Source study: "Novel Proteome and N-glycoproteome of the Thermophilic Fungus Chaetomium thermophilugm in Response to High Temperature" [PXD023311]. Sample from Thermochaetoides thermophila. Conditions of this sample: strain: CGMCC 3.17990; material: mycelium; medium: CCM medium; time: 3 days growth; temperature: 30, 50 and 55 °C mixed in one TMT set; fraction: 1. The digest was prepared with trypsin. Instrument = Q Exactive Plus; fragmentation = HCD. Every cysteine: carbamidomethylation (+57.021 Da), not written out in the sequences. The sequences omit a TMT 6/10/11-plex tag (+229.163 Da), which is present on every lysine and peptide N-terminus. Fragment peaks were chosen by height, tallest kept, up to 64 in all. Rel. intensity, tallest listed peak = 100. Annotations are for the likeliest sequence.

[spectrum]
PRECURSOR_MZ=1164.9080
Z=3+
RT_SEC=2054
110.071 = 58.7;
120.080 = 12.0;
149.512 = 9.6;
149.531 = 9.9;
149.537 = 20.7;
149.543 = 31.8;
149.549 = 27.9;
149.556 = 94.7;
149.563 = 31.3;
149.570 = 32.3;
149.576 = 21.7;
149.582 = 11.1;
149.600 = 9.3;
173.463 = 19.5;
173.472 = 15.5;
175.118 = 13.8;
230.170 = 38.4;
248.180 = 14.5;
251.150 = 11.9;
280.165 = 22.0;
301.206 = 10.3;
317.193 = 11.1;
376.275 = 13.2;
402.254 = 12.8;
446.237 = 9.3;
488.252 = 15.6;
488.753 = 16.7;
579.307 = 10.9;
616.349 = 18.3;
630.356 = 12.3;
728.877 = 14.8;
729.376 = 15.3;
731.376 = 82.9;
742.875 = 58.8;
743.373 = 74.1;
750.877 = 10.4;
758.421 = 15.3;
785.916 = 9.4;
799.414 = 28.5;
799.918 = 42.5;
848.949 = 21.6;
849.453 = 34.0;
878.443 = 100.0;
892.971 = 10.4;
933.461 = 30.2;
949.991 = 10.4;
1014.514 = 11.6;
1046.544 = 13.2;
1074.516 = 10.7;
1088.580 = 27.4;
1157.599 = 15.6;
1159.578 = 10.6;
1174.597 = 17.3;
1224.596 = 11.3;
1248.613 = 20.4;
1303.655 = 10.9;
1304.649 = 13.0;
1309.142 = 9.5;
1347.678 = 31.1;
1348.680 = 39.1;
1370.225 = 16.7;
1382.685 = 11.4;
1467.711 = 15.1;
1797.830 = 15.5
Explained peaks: 175.118: y1 +R | 317.193: y3 +AA | 446.237: y4 +E | 280.165: y5++ +L | 630.356: y6 +A | 933.461: y9 +SSE | 1046.544: y10 +L | 1174.597: y11 +Q | 1303.655: y12 +E | 301.206: b1 +A | 402.254: b2 +T | 616.349: b4 +VD | 731.376: b5 +D | 878.443: b6 +F | 1088.580: b8 +PL | 1248.613: b9 +C | 1347.678: b10 +V | 742.875: b11++ +H | 799.414: b12++ +L | 848.949: b13++ +V | 1467.711: b24++ | 251.150: HL internal | 110.071: imm(H) | 120.080: imm(F) | 230.170: cleaved tag | 743.373: b11++ isotope | 799.918: b12++ isotope | 849.453: b13++ isotope | 1304.649: y12 isotope | 1348.680: b10 isotope
Proposed peptide: ATVDDFPLCVHLVSNEYEQLSSEALEAAR [99%]
Mods: only the fixed ones
Formula: C149[13C]4H239N38[15N]O52S
Matched intensity: 60%
Source protein: 60S ribosomal protein L10-like protein (CTHT_0063830, G0SEI1)
Residues whose order the peaks leave open: V3-D4, P7-L8, S14-Y17, S21-E23